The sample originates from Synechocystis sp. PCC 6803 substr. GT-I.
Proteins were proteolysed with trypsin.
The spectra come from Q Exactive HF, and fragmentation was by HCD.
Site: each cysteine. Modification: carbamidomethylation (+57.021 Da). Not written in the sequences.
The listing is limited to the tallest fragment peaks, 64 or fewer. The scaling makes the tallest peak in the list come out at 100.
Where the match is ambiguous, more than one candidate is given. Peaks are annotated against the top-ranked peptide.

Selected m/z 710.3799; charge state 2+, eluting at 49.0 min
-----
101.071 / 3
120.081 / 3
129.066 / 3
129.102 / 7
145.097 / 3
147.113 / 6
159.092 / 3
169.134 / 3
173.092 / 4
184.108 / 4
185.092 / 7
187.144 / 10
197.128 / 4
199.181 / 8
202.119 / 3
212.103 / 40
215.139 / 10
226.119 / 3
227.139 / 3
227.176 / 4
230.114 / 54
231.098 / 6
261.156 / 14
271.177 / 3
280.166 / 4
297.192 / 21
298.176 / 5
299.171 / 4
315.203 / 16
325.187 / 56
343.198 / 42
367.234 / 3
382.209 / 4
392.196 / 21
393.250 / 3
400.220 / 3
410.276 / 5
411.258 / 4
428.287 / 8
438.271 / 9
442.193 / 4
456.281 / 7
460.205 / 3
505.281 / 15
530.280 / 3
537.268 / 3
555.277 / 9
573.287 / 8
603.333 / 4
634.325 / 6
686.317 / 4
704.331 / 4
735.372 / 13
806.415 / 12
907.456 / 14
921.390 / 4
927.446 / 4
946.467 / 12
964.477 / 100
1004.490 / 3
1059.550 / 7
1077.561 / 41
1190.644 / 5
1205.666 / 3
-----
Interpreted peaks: y1 147.113 | y2 261.156 | y3 392.196 | y4 505.281 | y5 634.325 | y6 735.372 | y7 806.415 | y8 907.456 | y9 964.477 | y10 1077.561 | y11 1190.644 | b2 129.066 | b3 230.114 | b4 343.198 | b5 456.281 | y1-H2O 129.102 | y9-H2O 946.467 | y10-H2O 1059.550 | y10-H2O^2+ 530.280 | b3-H2O 212.103 | b4-H2O 325.187 | b5-H2O 438.271 | a2 101.071 | a3 202.119 | a4 315.203 | a5 428.287 | int(AT-CO) 145.097 | int(AT) 173.092 | int(TL-CO) 187.144 | int(TL-H2O) 197.128 | int(LI-CO) 199.181 | int(TL) 215.139 | int(LI) 227.176 | int(TE) 231.098
Peptide matches:
* GATLIGTATEIMNK (prob. 99%)
Modified residues: none; Precursor error: +0.9 ppm; Backbone bonds with an ion: 12 of 13; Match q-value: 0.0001; Protein: Metalloprotease slr1322 (slr1322, P74002); Residues: 435-448; Neutral mass: 1418.745 Da; Order taken from the database: G1-A2